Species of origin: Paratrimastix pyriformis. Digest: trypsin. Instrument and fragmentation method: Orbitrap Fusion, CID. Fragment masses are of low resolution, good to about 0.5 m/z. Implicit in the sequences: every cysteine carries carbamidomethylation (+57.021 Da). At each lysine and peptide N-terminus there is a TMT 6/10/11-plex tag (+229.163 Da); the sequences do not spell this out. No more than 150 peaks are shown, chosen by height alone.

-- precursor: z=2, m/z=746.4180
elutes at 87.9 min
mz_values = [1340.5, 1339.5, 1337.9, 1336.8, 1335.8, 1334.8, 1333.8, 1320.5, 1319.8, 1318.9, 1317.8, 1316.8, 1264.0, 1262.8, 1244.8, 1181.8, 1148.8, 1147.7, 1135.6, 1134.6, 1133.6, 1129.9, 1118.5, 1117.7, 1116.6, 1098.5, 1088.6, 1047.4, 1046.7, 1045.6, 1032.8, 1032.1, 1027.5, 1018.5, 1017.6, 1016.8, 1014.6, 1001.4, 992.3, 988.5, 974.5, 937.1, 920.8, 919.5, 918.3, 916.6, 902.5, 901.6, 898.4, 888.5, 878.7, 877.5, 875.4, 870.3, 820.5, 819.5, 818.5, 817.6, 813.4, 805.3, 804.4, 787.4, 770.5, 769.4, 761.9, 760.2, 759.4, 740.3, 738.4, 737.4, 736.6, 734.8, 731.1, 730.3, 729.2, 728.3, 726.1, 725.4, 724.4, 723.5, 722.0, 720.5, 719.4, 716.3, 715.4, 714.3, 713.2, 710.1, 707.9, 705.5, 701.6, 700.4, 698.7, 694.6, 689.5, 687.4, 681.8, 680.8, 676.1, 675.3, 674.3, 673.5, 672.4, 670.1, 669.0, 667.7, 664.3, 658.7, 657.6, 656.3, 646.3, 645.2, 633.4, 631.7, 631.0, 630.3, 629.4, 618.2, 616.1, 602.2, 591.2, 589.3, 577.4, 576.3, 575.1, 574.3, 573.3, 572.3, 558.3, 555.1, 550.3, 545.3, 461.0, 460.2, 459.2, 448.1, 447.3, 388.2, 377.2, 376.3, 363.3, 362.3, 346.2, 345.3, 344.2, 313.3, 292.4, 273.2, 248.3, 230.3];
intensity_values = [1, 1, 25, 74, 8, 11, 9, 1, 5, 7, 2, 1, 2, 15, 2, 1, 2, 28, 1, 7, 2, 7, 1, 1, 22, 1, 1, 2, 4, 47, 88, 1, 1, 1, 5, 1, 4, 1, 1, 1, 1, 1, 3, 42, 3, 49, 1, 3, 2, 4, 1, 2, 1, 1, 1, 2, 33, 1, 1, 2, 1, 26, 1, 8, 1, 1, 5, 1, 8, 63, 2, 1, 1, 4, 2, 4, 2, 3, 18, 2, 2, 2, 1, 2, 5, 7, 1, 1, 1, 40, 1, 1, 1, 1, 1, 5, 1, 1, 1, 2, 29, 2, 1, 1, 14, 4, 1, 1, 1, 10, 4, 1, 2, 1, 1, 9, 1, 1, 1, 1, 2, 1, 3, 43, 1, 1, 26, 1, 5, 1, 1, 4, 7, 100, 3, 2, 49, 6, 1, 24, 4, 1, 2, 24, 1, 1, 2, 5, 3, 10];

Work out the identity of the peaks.
345.3 b1, 376.3 y1, 377.2 y1 iso1, 447.3 y2, 448.1 y2 iso1, 460.2 b2, 461.0 b2 iso1, 545.3 a3, 558.3 y3-18, 573.3 b3, 574.3 b3 iso1, 576.3 y3, 577.4 y3 iso1, 656.3 b4-18, 674.3 b4, 675.3 b4 iso1, 687.4 y4-18, 705.5 y4, 737.4 prec-18^2, 769.4 b5-18, 770.5 b5-18 iso1, 787.4 b5, 818.5 y5, 819.5 y5 iso1, 888.5 a6, 901.6 y6-18, 902.5 y6-18 iso1, 916.6 b6, 919.5 y6, 1014.6 y7-18, 1017.6 a7, 1032.8 y7, 1045.6 b7, 1046.7 b7 iso1, 1116.6 b8, 1117.7 b8 iso1, 1147.7 y8, 1148.8 y8 iso1

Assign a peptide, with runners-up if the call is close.
DDLTLEEAK
Match probability: 99%
Competing matches: n/a

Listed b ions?
b1, b2, b3, b4, b5, b6, b7 and b8.